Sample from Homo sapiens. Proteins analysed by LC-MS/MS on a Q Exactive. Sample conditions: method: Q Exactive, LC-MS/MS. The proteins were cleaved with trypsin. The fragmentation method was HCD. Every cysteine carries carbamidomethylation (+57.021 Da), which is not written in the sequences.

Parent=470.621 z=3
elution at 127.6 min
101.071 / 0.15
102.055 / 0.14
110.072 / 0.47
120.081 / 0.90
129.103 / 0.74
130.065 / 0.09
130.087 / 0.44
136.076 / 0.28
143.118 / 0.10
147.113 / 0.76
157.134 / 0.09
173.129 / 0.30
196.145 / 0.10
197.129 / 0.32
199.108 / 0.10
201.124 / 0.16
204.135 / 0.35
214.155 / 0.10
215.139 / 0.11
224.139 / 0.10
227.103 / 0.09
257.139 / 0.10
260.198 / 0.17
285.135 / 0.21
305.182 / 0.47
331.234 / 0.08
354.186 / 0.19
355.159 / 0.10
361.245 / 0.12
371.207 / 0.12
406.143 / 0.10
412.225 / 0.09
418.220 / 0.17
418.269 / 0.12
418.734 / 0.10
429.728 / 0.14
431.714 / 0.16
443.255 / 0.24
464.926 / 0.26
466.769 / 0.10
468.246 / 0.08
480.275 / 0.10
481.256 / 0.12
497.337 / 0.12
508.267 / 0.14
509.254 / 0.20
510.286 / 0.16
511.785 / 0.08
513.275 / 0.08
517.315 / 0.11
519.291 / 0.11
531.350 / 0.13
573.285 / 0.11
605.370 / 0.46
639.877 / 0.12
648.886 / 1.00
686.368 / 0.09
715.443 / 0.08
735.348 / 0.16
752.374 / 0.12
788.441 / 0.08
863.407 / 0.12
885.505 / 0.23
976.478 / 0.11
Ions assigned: y1 at 147.113, y2 at 260.198, y3 at 361.245, y8++ at 497.337, y10++ at 605.370, y11++ at 648.886, b2 at 201.124, b7++ at 412.225, y1-H2O at 129.103, y1-NH3 at 130.087, y11-H2O++ at 639.877, a2 at 173.129, immonium E at 102.055, immonium H at 110.072
Peptide: LSSEIRHLLTLK - 99%
PTMs: none
Elemental formula: C63H112N18O18
Theoretical neutral mass: 1408.8402 Da
Taxon: Homo sapiens
Observed mass: 1408.841 Da
Order taken from the database: S3-E4, I5-H7